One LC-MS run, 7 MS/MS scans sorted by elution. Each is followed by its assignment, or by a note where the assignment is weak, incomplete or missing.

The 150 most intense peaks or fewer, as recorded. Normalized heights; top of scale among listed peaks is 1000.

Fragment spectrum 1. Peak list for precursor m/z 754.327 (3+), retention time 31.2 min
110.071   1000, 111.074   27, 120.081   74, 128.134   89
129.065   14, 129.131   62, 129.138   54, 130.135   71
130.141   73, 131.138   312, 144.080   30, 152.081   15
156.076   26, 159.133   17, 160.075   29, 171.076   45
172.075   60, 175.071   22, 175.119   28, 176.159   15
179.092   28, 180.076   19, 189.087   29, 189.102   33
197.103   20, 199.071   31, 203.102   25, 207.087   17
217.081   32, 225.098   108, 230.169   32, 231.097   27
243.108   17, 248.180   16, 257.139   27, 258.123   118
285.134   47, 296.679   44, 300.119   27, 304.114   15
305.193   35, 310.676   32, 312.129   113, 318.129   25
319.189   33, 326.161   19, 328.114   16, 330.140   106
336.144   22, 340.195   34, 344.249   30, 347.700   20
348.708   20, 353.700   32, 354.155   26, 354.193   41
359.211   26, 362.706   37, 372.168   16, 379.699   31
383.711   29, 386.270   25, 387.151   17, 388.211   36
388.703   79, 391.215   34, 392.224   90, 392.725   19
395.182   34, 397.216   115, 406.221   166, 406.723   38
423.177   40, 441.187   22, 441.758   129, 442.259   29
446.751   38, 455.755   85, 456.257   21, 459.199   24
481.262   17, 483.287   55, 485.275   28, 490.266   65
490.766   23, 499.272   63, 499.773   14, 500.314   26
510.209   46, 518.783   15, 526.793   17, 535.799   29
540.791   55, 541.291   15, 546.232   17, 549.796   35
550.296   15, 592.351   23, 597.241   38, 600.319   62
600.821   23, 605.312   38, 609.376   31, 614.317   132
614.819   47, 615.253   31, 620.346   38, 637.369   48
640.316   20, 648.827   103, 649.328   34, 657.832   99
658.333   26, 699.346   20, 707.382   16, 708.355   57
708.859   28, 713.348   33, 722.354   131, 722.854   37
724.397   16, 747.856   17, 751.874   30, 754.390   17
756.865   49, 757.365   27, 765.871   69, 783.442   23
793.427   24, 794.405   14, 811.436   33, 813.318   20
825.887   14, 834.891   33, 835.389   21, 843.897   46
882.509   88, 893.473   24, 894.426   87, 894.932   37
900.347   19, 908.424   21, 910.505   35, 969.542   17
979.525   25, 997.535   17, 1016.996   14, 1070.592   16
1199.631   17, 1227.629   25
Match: (tmt)-RGGHSSVSTESES(ph)SSFHSS
Reliability: very weak, 30%
Could also be: (tmt)-RGGHSSVSTESESSS(ph)FHSS, very weak, 30%; (tmt)-RGGHSSVSTESESS(ph)SFHSS, very weak, 25%; (tmt)-RGGHSSVSTES(ph)ESSSFHSS, very weak, 10%
From protein: C-X-C chemokine receptor type 4 (CXCR4, P61073); Precursor neutral mass: 2259.959 Da
Annotated peaks (top candidate): imm(H) at 110.071, imm(H) isotope at 111.074, imm(F) at 120.081, reporter at 128.134, reporter at 129.131, reporter at 129.138, reporter at 130.135, reporter at 130.141, reporter at 131.138, int. ST-H2O at 171.076, y2-H2O at 175.071, int. ST at 189.087, int. HS-CO at 197.103, int. ES-H2O at 199.071, int. TE-CO at 203.102, int. HS-H2O at 207.087, int. ES at 217.081, int. HS at 225.098, whole tag at 230.169, int. TE at 231.097, int. FH-CO at 257.139, int. FH at 285.134, int. STE-H2O at 300.119, b4-NH3^2 at 310.676, y3-H2O at 312.129, int. STE at 318.129, b4^2 at 319.189, y3 at 330.140, b5-H2O^2 at 353.700, int. SFH-H2O at 354.155, b5-NH3^2 at 354.193, b5^2 at 362.706, int. SFH at 372.168, b1 at 386.270, b6-H2O^2 at 397.216, b6^2 at 406.221, b6^2 isotope at 406.723, b7-H2O^2 at 446.751, b7^2 at 455.755, b7^2 isotope at 456.257, y4-H2O at 459.199, b3-NH3 at 483.287, b8-H2O^2 at 490.266, b8-H2O^2 isotope at 490.766, b8^2 at 499.272, b8^2 isotope at 499.773, b3 at 500.314, b9-H2O^2 at 540.791, b9-H2O^2 isotope at 541.291, y5-H2O at 546.232, b9^2 at 549.796, b9^2 isotope at 550.296, b10-H2O^2 at 605.312, a4 at 609.376, b10^2 at 614.317, b10^2 isotope at 614.819, b4-NH3 at 620.346, b4 at 637.369, b11-H2O^2 at 648.827, b11-H2O^2 isotope at 649.328, b11^2 at 657.832, b11^2 isotope at 658.333, b5-NH3 at 707.382, b12-H2O^2 at 713.348, b12^2 at 722.354, b12^2 isotope at 722.854, b5 at 724.397, b13-H3PO4^2 at 756.865, b13-H3PO4^2 isotope at 757.365, a6 at 783.442, b6-H2O at 793.427, b6-NH3 at 794.405, b6 at 811.436, b15-H3PO4^2 at 843.897, a7 at 882.509, b7-NH3 at 893.473, b7 at 910.505, a8 at 969.542, b8-H2O at 979.525, b8 at 997.535, a10 at 1199.631, b10 at 1227.629

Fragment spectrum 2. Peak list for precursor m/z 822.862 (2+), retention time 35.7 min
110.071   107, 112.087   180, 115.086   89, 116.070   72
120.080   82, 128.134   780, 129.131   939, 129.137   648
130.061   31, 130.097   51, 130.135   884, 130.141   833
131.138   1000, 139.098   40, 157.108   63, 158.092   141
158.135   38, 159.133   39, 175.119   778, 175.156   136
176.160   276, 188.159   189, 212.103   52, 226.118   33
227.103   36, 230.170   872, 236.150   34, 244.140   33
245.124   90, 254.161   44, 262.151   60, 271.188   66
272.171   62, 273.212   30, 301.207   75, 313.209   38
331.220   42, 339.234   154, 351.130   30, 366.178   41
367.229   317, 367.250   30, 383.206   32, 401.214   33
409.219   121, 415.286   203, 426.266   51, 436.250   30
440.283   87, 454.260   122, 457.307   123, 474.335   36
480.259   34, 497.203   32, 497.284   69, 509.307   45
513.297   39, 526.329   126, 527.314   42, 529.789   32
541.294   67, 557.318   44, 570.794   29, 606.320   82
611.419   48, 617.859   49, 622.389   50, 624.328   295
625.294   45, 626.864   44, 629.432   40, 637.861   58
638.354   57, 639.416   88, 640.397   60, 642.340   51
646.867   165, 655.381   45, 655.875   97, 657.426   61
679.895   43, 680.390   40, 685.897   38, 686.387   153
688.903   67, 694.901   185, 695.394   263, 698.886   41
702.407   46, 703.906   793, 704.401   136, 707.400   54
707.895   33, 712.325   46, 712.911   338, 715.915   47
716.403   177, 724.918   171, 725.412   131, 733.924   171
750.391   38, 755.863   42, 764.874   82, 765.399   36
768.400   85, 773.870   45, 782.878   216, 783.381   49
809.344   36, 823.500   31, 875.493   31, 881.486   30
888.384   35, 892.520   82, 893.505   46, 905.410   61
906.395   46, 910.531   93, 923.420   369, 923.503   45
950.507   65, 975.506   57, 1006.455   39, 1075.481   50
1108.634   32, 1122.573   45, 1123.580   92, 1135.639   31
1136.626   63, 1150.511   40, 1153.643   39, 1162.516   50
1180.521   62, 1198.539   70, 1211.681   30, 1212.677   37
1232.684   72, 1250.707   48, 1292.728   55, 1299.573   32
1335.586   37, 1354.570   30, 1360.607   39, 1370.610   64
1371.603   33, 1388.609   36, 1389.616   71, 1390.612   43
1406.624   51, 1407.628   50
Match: (tmt)-HSST(ph)PNSSEFSR
Reliability: very strong, 98%
Mods: a TMT 6/10/11-plex tag on the N-terminus and phosphorylation on T4; Elemental formula: C62[13C]4H103N19[15N]O27P; Backbone bonds with an ion: 9 of 11; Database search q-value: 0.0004; From protein: Protein SREK1IP1 (SREK1IP1, Q8N9Q2); Precursor neutral mass: 1643.709 Da
Annotated peaks: imm(H) at 110.071, imm(R-NH3) at 112.087, imm(F) at 120.080, reporter at 128.134, reporter at 129.131, reporter at 129.137, reporter at 130.135, reporter at 130.141, reporter at 131.138, y1-H2O at 157.108, y1-NH3 at 158.092, y1 at 175.119, whole tag at 230.170, y2-H2O at 244.140, y2-NH3 at 245.124, y2 at 262.151, a1 at 339.234, b1 at 367.229, y3 at 409.219, a2 at 426.266, b2-H2O at 436.250, b2 at 454.260, a3 at 513.297, b3 at 541.294, b4-H3PO4 at 624.328, y5 at 625.294, y6 at 712.325, precursor-H3PO4^2 at 773.870, y7-NH3 at 809.344, y8-H2O at 905.410, y8-NH3 at 906.395, y8 at 923.420, y9-H3PO4 at 1006.455, y11-H3PO4 at 1180.521

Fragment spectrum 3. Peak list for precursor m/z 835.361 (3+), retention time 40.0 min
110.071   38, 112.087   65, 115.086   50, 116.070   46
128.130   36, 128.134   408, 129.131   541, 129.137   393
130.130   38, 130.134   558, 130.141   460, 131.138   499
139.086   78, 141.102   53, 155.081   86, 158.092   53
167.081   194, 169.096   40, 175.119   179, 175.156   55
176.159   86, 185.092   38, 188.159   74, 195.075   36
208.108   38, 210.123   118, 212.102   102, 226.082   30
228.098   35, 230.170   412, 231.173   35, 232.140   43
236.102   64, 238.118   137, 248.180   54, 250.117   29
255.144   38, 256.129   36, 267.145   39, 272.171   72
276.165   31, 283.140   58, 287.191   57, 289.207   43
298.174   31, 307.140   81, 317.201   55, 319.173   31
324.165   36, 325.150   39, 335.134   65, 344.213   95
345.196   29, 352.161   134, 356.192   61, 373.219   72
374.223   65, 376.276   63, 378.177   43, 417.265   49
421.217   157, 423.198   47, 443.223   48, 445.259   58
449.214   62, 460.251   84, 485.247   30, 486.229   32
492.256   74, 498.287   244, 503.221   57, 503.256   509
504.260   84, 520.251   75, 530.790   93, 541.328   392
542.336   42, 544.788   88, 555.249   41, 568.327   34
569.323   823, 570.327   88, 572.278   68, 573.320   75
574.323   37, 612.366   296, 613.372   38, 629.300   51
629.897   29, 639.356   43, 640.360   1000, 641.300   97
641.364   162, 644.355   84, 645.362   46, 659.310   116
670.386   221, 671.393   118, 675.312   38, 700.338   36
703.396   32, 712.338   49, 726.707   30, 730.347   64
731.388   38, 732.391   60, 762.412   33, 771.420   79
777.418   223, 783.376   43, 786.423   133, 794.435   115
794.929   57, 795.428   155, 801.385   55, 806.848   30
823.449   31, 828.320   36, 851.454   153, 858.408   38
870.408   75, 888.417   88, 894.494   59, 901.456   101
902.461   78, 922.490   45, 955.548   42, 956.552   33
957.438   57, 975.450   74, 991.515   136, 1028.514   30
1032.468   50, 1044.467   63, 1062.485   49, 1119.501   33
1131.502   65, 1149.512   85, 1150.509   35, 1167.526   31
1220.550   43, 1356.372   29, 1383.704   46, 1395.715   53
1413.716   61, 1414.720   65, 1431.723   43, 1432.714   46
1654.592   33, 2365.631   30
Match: (tmt)-GGPGAAPGGAS(ph)PASSSSAASS(ph)PSSGR
Reliability: strong, 95%
Mods: a TMT 6/10/11-plex tag on the N-terminus, phosphorylation on S11 and phosphorylation on S21; Elemental formula: C91[13C]4H157N30[15N]O44P2; Backbone bonds with an ion: 13 of 25; From protein: Krueppel-like factor 16 (KLF16, Q9BXK1); Precursor neutral mass: 2503.061 Da
Annotated peaks: imm(R-NH3) at 112.087, reporter at 128.130, reporter at 128.134, reporter at 129.131, reporter at 129.137, reporter at 130.130, reporter at 130.134, reporter at 130.141, reporter at 131.138, y1-NH3 at 158.092, y1 at 175.119, int. GPG at 212.102, whole tag at 230.170, whole tag isotope at 231.173, y2 at 232.140, int. PAS-H2O at 238.118, int. PAS at 256.129, int. GPGA at 283.140, b1 at 287.191, y3 at 319.173, b2 at 344.213, y5-H2O at 485.247, y5-NH3 at 486.229, b4 at 498.287, y5 at 503.256, y5 isotope at 504.260, a5 at 541.328, a5 isotope at 542.336, b5 at 569.323, b5 isotope at 570.327, y6-H3PO4 at 572.278, a6 at 612.366, a6 isotope at 613.372, b6 at 640.360, b6 isotope at 641.364, y7-H3PO4 at 659.310, y8-H3PO4 at 730.347, b8 at 794.435, y9-H3PO4 at 801.385, y8 at 828.320, b9 at 851.454, y10-H3PO4 at 888.417, a10 at 894.494, b10 at 922.490, y11-H3PO4 at 975.450, b11-H3PO4 at 991.515, y12-H3PO4 at 1062.485, y13-H3PO4 at 1149.512, y13-H3PO4 isotope at 1150.509, y14-H3PO4 at 1220.550

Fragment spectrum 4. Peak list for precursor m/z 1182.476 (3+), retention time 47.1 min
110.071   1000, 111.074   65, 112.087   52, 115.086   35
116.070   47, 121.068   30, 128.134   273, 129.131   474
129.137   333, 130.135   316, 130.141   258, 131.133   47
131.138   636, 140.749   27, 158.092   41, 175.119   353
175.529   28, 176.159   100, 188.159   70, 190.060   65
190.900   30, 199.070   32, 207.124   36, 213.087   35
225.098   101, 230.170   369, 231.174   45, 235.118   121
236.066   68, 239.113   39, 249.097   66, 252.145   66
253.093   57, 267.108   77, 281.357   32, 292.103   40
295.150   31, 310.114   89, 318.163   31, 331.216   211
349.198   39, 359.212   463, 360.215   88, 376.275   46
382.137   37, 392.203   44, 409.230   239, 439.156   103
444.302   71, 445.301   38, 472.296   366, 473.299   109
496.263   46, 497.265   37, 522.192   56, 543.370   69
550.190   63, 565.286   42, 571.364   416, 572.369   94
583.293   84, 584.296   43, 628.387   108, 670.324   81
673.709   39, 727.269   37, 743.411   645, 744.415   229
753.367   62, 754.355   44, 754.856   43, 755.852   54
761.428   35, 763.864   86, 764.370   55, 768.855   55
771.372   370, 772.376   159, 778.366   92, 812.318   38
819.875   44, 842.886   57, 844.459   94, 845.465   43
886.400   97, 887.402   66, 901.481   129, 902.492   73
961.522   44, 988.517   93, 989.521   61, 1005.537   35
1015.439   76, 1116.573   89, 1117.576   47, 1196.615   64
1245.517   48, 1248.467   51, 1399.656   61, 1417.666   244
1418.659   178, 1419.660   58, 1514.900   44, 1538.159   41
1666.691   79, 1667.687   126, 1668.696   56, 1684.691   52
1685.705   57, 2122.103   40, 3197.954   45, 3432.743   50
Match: (tmt)-ELVGDTGSQEGDHEPS(ph)GS(ph)ETEEDTSSSPHR
Reliability: strong, 85%
Could also be: (tmt)-ELVGDTGSQEGDHEPS(ph)GSET(ph)EEDTSSSPHR, very weak, 5%; (tmt)-ELVGDTGSQEGDHEPSGS(ph)ET(ph)EEDTSSSPHR, very weak, 5%
Mods: a TMT 6/10/11-plex tag on the N-terminus, phosphorylation on S16 and phosphorylation on S18; Elemental formula: C132[13C]4H212N39[15N]O67P2; Backbone bonds with an ion: 18 of 29; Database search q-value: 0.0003; From protein: Small integral membrane protein 13 (SMIM13, P0DJ93); Precursor neutral mass: 3544.406 Da
Annotated peaks (top candidate): imm(H) at 110.071, imm(H) isotope at 111.074, imm(R-NH3) at 112.087, reporter at 128.134, reporter at 129.131, reporter at 129.137, reporter at 130.135, reporter at 130.141, reporter at 131.133, reporter at 131.138, y1-NH3 at 158.092, y1 at 175.119, int. PH-CO at 207.124, int. DH-CO at 225.098, whole tag at 230.170, whole tag isotope at 231.174, int. PH at 235.118, int. HE-CO at 239.113, int. HE-H2O at 249.097, int. DH at 253.093, int. HE at 267.108, y2-NH3 at 295.150, int. GDH at 310.114, a1 at 331.216, b1 at 359.212, b1 isotope at 360.215, int. DHE at 382.137, y3-NH3 at 392.203, y3 at 409.230, int. EGDH at 439.156, a2 at 444.302, a2 isotope at 445.301, b2 at 472.296, b2 isotope at 473.299, y4 at 496.263, a3 at 543.370, y5-H2O at 565.286, b3 at 571.364, b3 isotope at 572.369, y5 at 583.293, y5 isotope at 584.296, b4 at 628.387, y6 at 670.324, b5 at 743.411, b5 isotope at 744.415, y7-H2O at 753.367, b13-H2O^2 at 768.855, y7 at 771.372, y7 isotope at 772.376, b6 at 844.459, b6 isotope at 845.465, y8 at 886.400, y8 isotope at 887.402, b7 at 901.481, b7 isotope at 902.492, b8 at 988.517, b8 isotope at 989.521, y9 at 1015.439, b9 at 1116.573, b9 isotope at 1117.576, b12-H2O at 1399.656, b12 at 1417.666, b12 isotope at 1418.659, b12 2nd isotope at 1419.660

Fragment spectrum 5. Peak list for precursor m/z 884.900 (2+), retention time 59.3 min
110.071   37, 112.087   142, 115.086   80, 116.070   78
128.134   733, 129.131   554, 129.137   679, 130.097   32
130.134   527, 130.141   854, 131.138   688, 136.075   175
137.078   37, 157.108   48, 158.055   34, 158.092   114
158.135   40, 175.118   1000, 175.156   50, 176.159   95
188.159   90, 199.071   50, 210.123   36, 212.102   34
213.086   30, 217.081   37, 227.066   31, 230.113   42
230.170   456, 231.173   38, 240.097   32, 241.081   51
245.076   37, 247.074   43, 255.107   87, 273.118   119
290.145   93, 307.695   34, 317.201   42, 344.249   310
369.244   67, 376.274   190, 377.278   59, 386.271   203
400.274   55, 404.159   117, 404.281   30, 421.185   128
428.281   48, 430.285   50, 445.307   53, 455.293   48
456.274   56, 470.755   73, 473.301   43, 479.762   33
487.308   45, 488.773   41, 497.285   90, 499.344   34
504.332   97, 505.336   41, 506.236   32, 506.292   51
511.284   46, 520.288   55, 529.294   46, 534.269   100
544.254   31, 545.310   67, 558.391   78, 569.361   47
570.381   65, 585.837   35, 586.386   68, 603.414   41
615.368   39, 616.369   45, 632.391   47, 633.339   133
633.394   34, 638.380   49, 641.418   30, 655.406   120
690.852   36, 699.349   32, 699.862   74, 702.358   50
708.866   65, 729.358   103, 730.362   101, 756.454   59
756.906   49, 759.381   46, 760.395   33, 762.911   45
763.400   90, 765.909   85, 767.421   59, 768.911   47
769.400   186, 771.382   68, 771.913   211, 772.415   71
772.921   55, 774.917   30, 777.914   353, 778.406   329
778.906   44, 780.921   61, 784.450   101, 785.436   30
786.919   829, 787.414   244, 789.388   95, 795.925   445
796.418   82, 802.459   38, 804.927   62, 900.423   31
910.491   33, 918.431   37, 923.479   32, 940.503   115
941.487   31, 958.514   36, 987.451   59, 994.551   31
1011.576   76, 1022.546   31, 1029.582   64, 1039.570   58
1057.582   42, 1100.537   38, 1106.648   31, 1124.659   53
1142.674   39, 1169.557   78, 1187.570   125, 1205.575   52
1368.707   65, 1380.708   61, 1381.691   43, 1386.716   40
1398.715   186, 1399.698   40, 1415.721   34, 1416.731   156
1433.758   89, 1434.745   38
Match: (tmt)-RSLS(ph)ESS(ph)VIMDR
Reliability: moderate, 70%
Could also be: (tmt)-RSLSES(ph)S(ph)VIMDR, very weak, 25%
From protein: Zinc finger protein 106 (ZNF106, Q9H2Y7); Precursor neutral mass: 1767.785 Da
Annotated peaks (top candidate): imm(R-NH3) at 112.087, reporter at 128.134, reporter at 129.131, reporter at 129.137, reporter at 130.134, reporter at 130.141, reporter at 131.138, y1-H2O at 157.108, y1-NH3 at 158.092, y1 at 175.118, whole tag at 230.170, whole tag isotope at 231.173, y2-NH3 at 273.118, y2 at 290.145, b1 at 386.271, y3-NH3 at 404.159, y3 at 421.185, a2 at 445.307, b2-H2O at 455.293, b2-NH3 at 456.274, b2 at 473.301, y4 at 534.269, a3 at 558.391, b3-NH3 at 569.361, b3 at 586.386, y5 at 633.339, b4-H3PO4 at 655.406, y6-H3PO4 at 702.358, b5-H3PO4 at 784.450, y7-H3PO4 at 789.388, y8-H3PO4 at 918.431

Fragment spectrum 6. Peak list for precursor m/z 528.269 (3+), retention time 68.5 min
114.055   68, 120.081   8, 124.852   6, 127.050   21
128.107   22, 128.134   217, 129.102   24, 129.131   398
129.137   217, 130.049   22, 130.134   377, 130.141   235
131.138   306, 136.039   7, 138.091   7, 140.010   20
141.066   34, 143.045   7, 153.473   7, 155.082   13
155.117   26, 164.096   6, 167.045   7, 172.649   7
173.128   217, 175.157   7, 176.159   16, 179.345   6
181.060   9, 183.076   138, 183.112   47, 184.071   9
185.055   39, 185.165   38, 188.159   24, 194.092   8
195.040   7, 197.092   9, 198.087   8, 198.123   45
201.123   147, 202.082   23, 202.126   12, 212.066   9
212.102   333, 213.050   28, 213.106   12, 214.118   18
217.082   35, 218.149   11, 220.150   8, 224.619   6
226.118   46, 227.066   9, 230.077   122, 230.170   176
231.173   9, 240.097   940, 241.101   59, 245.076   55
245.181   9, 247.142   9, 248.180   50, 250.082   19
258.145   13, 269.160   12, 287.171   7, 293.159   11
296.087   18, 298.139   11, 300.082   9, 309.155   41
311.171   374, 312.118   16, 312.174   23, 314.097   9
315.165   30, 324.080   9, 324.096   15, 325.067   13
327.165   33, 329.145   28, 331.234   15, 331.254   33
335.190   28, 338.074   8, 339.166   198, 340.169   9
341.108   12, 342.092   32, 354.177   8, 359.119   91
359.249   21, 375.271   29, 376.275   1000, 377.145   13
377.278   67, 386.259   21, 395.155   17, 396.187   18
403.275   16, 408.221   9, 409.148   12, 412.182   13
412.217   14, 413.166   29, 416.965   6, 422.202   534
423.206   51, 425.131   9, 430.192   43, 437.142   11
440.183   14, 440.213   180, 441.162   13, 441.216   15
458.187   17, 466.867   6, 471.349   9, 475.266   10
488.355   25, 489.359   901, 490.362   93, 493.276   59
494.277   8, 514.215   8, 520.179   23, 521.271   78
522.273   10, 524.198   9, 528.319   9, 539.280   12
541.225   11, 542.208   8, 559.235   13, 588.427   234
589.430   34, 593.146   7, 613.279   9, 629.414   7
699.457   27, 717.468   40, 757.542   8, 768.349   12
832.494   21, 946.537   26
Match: (ac)-AS(ph)GVTVNDEVIK(tmt)
Reliability: very strong, 99%
Mods: acetylation on the N-terminus, phosphorylation on S2 and a TMT 6/10/11-plex tag on K12; Elemental formula: C62[13C]4H113N15[15N]O26P; Backbone bonds with an ion: 9 of 11; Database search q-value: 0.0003; From protein: Cofilin-2 (CFL2, Q9Y281); Precursor neutral mass: 1581.785 Da
Annotated peaks: b1 at 114.055, reporter at 128.134, reporter at 129.131, reporter at 129.137, reporter at 130.134, reporter at 130.141, reporter at 131.138, int. VT-CO at 173.128, b2-H3PO4 at 183.076, int. VT-H2O at 183.112, int. VT at 201.123, int. ND-CO at 202.082, int. VT isotope at 202.126, int. VN at 214.118, int. DE-CO at 217.082, int. DE-H2O at 227.066, int. ND at 230.077, whole tag at 230.170, whole tag isotope at 231.173, b3-H3PO4 at 240.097, b3-H3PO4 isotope at 241.101, int. DE at 245.076, y2^2 at 245.181, int. GVT at 258.145, int. TVN at 315.165, int. S(ph)GV at 324.096, int. VND at 329.145, b3 at 338.074, b4-H3PO4 at 339.166, b4-H3PO4 isotope at 340.169, int. NDE-H2O at 341.108, int. NDE at 359.119, y1-NH3 at 359.249, y1 at 376.275, y1 isotope at 377.278, a4 at 409.148, int. TVND at 430.192, b4 at 437.142, b5-H3PO4 at 440.213, b5-H3PO4 isotope at 441.216, int. VNDE at 458.187, y2-H2O at 471.349, y2 at 489.359, y2 isotope at 490.362, b5-H2O at 520.179, b6-H3PO4 at 539.280, y3 at 588.427, y3 isotope at 589.430, y4-H2O at 699.457, y4 at 717.468, b8-H3PO4 at 768.349, y5 at 832.494, y6 at 946.537

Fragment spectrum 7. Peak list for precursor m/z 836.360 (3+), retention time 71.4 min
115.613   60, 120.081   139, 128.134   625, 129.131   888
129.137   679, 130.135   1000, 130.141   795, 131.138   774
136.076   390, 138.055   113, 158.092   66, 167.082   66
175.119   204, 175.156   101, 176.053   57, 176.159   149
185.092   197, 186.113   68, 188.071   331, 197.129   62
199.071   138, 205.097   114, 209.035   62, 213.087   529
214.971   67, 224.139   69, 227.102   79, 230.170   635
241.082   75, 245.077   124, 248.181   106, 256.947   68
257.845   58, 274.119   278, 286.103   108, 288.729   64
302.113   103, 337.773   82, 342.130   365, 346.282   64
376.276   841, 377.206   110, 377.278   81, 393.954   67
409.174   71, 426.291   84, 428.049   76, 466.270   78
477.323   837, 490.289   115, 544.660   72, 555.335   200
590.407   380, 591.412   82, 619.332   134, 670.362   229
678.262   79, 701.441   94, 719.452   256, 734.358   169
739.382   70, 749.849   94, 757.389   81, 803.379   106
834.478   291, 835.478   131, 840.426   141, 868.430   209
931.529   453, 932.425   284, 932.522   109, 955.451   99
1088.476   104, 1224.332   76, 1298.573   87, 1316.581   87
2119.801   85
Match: (tmt)-M(ox)LEDS(ph)ESS(ph)YEPDELTK(tmt)
Reliability: weak, 45%
Could also be: (tmt)-M(ox)LEDS(ph)ES(ph)SYEPDELTK(tmt), very weak, 30%; (tmt)-M(ox)LEDS(ph)ESSY(ph)EPDELTK(tmt), very weak, 15%; (tmt)-M(ox)LEDSES(ph)S(ph)YEPDELTK(tmt), very weak, 5%
From protein: Neogenin (NEO1, Q92859); Precursor neutral mass: 2506.058 Da
Annotated peaks (top candidate): reporter at 128.134, reporter at 129.131, reporter at 129.137, reporter at 130.135, reporter at 130.141, reporter at 131.138, imm(Y) at 136.076, whole tag at 230.170, int. EPD at 342.130, y1 at 376.276, b1 at 377.206, y1 isotope at 377.278, b2-CH4SO at 426.291, y6^2 at 466.270, y2 at 477.323, b2 at 490.289, b3-CH4SO at 555.335, y3 at 590.407, y3 isotope at 591.412, b3 at 619.332, b4-CH4SO at 670.362, y4-H2O at 701.441, y4 at 719.452, b4 at 734.358, b5-H3PO4 at 803.379, y5 at 834.478, y5 isotope at 835.478, y6 at 931.529, b6-H3PO4 at 932.425

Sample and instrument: Organism(s): Homo sapiens. Conditions of this sample: strain: KKU-100; material: biliary tract cancer cells; extract: IMAC phosphopeptide enrichment. Proteolysis: trypsin. The experiment used Q Exactive as its mass spectrometer.